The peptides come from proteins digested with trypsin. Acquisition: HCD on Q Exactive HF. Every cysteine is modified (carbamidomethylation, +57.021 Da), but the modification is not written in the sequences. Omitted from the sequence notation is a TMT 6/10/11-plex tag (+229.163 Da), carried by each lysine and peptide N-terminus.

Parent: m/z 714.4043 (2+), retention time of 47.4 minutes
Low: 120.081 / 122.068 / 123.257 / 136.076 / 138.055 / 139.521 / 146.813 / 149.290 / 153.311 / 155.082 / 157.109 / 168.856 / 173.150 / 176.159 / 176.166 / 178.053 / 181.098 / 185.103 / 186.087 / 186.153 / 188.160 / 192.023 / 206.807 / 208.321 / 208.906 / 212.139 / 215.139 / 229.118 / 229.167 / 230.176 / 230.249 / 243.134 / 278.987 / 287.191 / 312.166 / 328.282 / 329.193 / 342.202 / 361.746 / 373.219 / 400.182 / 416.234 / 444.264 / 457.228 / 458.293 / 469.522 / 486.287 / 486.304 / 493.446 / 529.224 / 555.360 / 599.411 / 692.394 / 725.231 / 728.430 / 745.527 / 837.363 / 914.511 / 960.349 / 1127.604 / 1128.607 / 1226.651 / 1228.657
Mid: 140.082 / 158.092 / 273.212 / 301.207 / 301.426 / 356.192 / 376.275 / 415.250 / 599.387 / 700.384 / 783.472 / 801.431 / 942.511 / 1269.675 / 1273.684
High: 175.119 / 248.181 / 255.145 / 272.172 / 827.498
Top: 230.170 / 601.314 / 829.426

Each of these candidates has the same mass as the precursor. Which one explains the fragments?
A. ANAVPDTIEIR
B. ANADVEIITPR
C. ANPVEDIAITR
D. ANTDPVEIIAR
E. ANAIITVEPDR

Option B. b and y ions matched: 6 for A, 15 for B, 5 for C, 4 for D and 7 for E.

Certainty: 99%
Matched peaks:
y1-18	157.109
y1-17	158.092
y1	175.119
int. NA	186.087
int. IT	215.139
int. VE	229.118
tag ion	230.170
int. EI	243.134
y2-17	255.145
y2	272.172
a1	273.212
b1	301.207
int. VEI	342.202
y3-17	356.192
y3	373.219
int. NADV	400.182
b2	415.250
int. DVEI	457.228
a3	458.293
b3	486.287
y4	486.304
y5	599.387
b4	601.314
b5	700.384
y6	728.430
a6	801.431
y7	827.498
b6	829.426
a7	914.511
b7	942.511
y10	1127.604
y10 M+1	1128.607